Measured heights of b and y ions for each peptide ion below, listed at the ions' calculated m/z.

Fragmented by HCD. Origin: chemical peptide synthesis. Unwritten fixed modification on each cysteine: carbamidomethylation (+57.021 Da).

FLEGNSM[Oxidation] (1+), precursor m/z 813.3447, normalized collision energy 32
166.053 ... 680 "y1"
253.085 ... 1000 "y2"
261.160 ... 420 "b2"
367.128 ... 150 "y3"
390.202 ... 160 "b3"
424.150 ... 150 "y4"
553.192 ... 100 "y5"
561.267 ... 100 "b5"
648.299 ... 110 "b6"

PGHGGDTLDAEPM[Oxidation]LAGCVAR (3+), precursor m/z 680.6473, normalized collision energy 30
175.119 ... 40 "y1"
246.156 ... 30 "y2"
292.140 ... 30 "b3"
311.633 ... 10 "b7(2+)"
345.224 ... 10 "y3"
349.162 ... 10 "b4"
425.688 ... 270 "b9(2+)"
447.220 ... 40 "y8(2+)"
461.207 ... 80 "b10(2+)"
495.747 ... 1000 "y9(2+)"
505.255 ... 30 "y4"
521.210 ... 70 "b6"
525.728 ... 70 "b11(2+)"
562.277 ... 360 "y5"
574.254 ... 70 "b12(2+)"
622.258 ... 70 "b7"
633.314 ... 390 "y6"
647.772 ... 40 "b13(2+)"
735.342 ... 60 "b8"
746.398 ... 390 "y7"
850.369 ... 210 "b9"
893.433 ... 120 "y8"
921.406 ... 180 "b10"
990.486 ... 340 "y9"
1050.449 ... 460 "b11"

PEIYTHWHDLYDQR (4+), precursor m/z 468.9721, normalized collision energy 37
175.119 ... 100 "y1"
227.103 ... 360 "b2"
303.178 ... 1000 "y2"
340.187 ... 110 "b3"
355.503 ... 30 "b8(3+)"
393.845 ... 90 "b9(3+)"
418.204 ... 220 "y3"
473.723 ... 20 "y7(2+)"
503.250 ... 20 "b4"
532.751 ... 70 "b8(2+)"
566.762 ... 20 "y8(2+)"
581.268 ... 260 "y4"
590.265 ... 130 "b9(2+)"
635.292 ... 30 "y9(2+)"
685.815 ... 10 "y10(2+)"
694.352 ... 80 "y5"
741.357 ... 30 "b6"
809.379 ... 70 "y6"
927.436 ... 20 "b7"
946.438 ... 60 "y7"
1132.517 ... 30 "y8"

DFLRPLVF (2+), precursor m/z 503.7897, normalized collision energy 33
166.086 ... 940 "y1"
263.103 ... 140 "b2"
265.155 ... 90 "y2"
315.174 ... 80 "b5(2+)"
371.716 ... 30 "b6(2+)"
475.292 ... 60 "y4"
532.288 ... 310 "b4"
631.393 ... 170 "y5"
742.425 ... 1000 "b6"
744.477 ... 530 "y6"
841.493 ... 590 "b7"

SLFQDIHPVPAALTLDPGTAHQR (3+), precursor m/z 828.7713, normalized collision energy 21
383.701 ... 1000 "y7(2+)"
441.215 ... 80 "y8(2+)"
548.281 ... 80 "y10(2+)"
638.838 ... 80 "b12(2+)"
695.380 ... 80 "b13(2+)"
724.386 ... 40 "y14(2+)"
745.904 ... 160 "b14(2+)"
766.395 ... 440 "y7"
822.447 ... 120 "y16(2+)"
841.420 ... 40 "b7"
859.959 ... 120 "b16(2+)"
881.422 ... 200 "y8"
890.976 ... 80 "y17(2+)"
994.506 ... 80 "y9"
1037.542 ... 40 "b9"
1095.554 ... 40 "y10"
1718.911 ... 120 "b16"

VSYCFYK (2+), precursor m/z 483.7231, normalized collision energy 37
147.113 ... 440 "y1"
187.108 ... 300 "b2"
310.176 ... 1000 "y2"
390.673 ... 10 "y5(2+)"
457.245 ... 710 "y3"
617.275 ... 800 "y4"
780.339 ... 420 "y5"
867.371 ... 830 "y6"

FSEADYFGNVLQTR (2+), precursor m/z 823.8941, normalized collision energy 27
175.119 ... 80 "y1"
235.108 ... 200 "b2"
276.167 ... 190 "y2"
364.150 ... 160 "b3"
404.225 ... 270 "y3"
435.187 ... 120 "b4"
517.309 ... 380 "y4"
550.214 ... 220 "b5"
616.378 ... 130 "y5"
706.844 ... 20 "y12(2+)"
713.278 ... 110 "b6"
730.421 ... 150 "y6"
750.360 ... 20 "y13(2+)"
787.442 ... 1000 "y7"
860.346 ... 60 "b7"
934.510 ... 940 "y8"
1031.411 ... 20 "b9"
1097.574 ... 460 "y9"
1130.479 ... 50 "b10"
1212.601 ... 470 "y10"
1243.563 ... 20 "b11"
1283.638 ... 290 "y11"
1412.680 ... 70 "y12"
1499.713 ... 30 "y13"

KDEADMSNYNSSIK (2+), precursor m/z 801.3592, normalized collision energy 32
147.113 ... 815 "y1"
244.129 ... 611 "b2"
260.197 ... 389 "y2"
347.229 ... 278 "y3"
373.172 ... 315 "b3"
434.261 ... 426 "y4"
444.209 ... 278 "b4"
548.304 ... 426 "y5"
559.236 ... 741 "b5"
628.248 ... 185 "b11(2+)"
690.276 ... 296 "b6"
711.367 ... 259 "y6"
777.308 ... 204 "b7"
825.410 ... 352 "y7"
891.351 ... 315 "b8"
912.442 ... 907 "y8"
1043.483 ... 1000 "y9"
1054.415 ... 296 "b9"
1158.510 ... 722 "y10"
1168.458 ... 204 "b10"
1229.547 ... 593 "y11"
1342.522 ... 222 "b12"
1358.589 ... 500 "y12"
1455.606 ... 167 "b13"
1473.616 ... 889 "y13"

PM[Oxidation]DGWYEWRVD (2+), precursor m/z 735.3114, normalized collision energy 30
134.045 ... 62 "y1"
245.095 ... 763 "b2"
360.122 ... 412 "b3"
389.214 ... 320 "y3"
417.144 ... 186 "b4"
575.294 ... 629 "y4"
603.223 ... 175 "b5"
619.258 ... 237 "b9(2+)"
668.793 ... 134 "b10(2+)"
704.336 ... 773 "y5"
766.286 ... 72 "b6"
867.400 ... 1000 "y6"
895.329 ... 93 "b7"
1053.479 ... 299 "y7"
1110.500 ... 536 "y8"
1225.527 ... 979 "y9"
1372.563 ... 144 "y10"

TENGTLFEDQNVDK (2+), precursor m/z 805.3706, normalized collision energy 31
147.113 ... 80 "y1"
231.098 ... 590 "b2"
262.140 ... 250 "y2"
345.140 ... 60 "b3"
361.208 ... 110 "y3"
402.162 ... 60 "b4"
475.251 ... 150 "y4"
503.210 ... 60 "b5"
554.269 ... 20 "y9(2+)"
603.310 ... 200 "y5"
616.294 ... 30 "b6"
718.337 ... 330 "y6"
847.379 ... 490 "y7"
892.405 ... 540 "b8"
994.448 ... 1000 "y8"
1107.532 ... 530 "y9"
1208.579 ... 140 "y10"
1265.601 ... 180 "y11"
1379.644 ... 220 "y12"

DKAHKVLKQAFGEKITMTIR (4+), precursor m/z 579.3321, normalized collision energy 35
175.119 ... 595 "y1"
244.129 ... 119 "b2"
288.203 ... 83 "y2"
290.664 ... 24 "b5(2+)"
311.173 ... 24 "y5(2+)"
315.166 ... 107 "b3"
331.192 ... 24 "y8(3+)"
340.198 ... 48 "b6(2+)"
389.251 ... 238 "y3"
396.740 ... 48 "b7(2+)"
431.763 ... 71 "y7(2+)"
452.225 ... 107 "b4"
460.787 ... 83 "b8(2+)"
496.284 ... 24 "y8(2+)"
508.285 ... 48 "y13(3+)"
520.291 ... 333 "y4"
524.817 ... 119 "b9(2+)"
527.635 ... 24 "b14(3+)"
560.335 ... 48 "b10(2+)"
565.330 ... 119 "b15(3+)"
580.320 ... 548 "b5"
598.329 ... 167 "y10(2+)"
621.339 ... 1000 "y5"
621.701 ... 24 "y16(3+)"
633.847 ... 250 "y11(2+)"
662.380 ... 119 "b12(2+)"
667.387 ... 202 "y17(3+)"
676.375 ... 60 "b18(3+)"
679.389 ... 95 "b6"
691.066 ... 179 "y18(3+)"
697.877 ... 107 "y12(2+)"
726.902 ... 131 "b13(2+)"
734.423 ... 333 "y6"
761.924 ... 83 "y13(2+)"
790.949 ... 131 "b14(2+)"
792.473 ... 95 "b7"
818.466 ... 83 "y14(2+)"
868.000 ... 48 "y15(2+)"
932.048 ... 48 "y16(2+)"
1048.582 ... 36 "y9"
1195.650 ... 24 "y10"
1266.732 ... 24 "b11"

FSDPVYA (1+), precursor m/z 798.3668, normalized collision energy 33
235.108 ... 100 "b2"
253.118 ... 1000 "y2"
350.135 ... 960 "b3"
352.187 ... 80 "y3"
447.187 ... 780 "b4"
449.239 ... 730 "y4"
546.256 ... 780 "b5"
709.319 ... 200 "b6"

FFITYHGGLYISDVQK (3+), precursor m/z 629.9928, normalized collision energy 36
147.113 ... 610 "y1"
275.171 ... 500 "y2"
295.144 ... 720 "b2"
374.240 ... 490 "y3"
489.267 ... 220 "y4"
576.299 ... 1000 "y5"
608.820 ... 710 "y11(2+)"
689.383 ... 470 "y6"
690.351 ... 180 "y12(2+)"
740.875 ... 100 "y13(2+)"
797.417 ... 80 "y14(2+)"
852.446 ... 420 "y7"
923.441 ... 90 "b8"
965.530 ... 70 "y8"
1022.552 ... 190 "y9"
1036.525 ... 100 "b9"
1079.573 ... 830 "y10"
1199.588 ... 60 "b10"
1216.632 ... 170 "y11"